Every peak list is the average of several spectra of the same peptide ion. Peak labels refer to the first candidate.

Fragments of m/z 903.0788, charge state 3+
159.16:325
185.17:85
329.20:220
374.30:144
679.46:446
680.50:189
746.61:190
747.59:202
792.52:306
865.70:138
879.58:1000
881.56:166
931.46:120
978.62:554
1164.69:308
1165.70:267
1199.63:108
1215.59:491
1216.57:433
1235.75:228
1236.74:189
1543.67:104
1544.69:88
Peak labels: 374.30 y4, 679.46 y7, 792.52 y8, 879.58 y9, 978.62 y10, 1164.69 y11, 1235.75 y12, 1215.59 b11, 1543.67 b14, 865.70 b15(2+), 159.16 immonium W, 680.50 y7 iso1, 1165.70 y11 iso1, 1216.57 b11 iso1, 1236.74 y12 iso1, 1544.69 b14 iso1
Sequence: HNSGYWGQNGNPC(cam)AWVSLSAFAAGR
Reliability: 0.90
PTMs: carbamidomethylation on C13 | Formula: C119H167N37O35S | Calculated mass: 2706.2146 Da | Intensity explained: 83%

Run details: Sample species: Zea mays. Fragmented by HCD. Fragment tolerance: 0.5 m/z.